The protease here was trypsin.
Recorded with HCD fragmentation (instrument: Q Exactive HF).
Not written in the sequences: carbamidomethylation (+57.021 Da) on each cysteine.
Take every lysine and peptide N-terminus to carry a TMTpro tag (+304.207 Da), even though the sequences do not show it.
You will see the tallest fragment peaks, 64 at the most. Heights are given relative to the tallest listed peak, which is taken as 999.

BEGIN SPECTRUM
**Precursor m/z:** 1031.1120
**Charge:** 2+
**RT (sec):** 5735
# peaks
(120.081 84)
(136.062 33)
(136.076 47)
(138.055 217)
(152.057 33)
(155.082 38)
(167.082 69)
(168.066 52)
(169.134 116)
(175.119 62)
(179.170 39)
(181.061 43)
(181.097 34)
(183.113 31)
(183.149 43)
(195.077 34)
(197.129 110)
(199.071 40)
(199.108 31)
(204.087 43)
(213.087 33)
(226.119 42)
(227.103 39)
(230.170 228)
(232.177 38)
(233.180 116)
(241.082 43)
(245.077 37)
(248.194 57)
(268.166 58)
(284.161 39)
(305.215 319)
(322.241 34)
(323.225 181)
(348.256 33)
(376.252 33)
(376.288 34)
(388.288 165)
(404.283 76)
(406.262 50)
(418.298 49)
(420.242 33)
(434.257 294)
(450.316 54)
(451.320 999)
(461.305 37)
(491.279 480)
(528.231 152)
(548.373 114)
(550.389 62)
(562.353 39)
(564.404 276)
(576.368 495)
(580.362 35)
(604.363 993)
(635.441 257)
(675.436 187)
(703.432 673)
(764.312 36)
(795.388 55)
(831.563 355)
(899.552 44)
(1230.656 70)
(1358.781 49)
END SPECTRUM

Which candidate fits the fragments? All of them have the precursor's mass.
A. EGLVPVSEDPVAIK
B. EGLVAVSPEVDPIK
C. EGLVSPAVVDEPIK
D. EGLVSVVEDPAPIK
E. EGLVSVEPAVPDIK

Result: A, EGLVPVSEDPVAIK.

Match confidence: very high, 99%
Fragment assignments: 451.320 y1; 604.363 b3; 703.432 b4; 576.368 a3; 491.279 b2; 831.563 y5; 305.215 tag ion; 434.257 b1; 564.404 y2; 635.441 y3; 675.436 a4; 528.231 internal PVSED; 169.134 internal VP-CO; 197.129 internal VP; 1230.656 b9; 268.166 internal PVA; 406.262 a1; 1358.781 y10; 899.552 b6; 284.161 internal PVS; 245.077 internal ED; 213.087 internal DP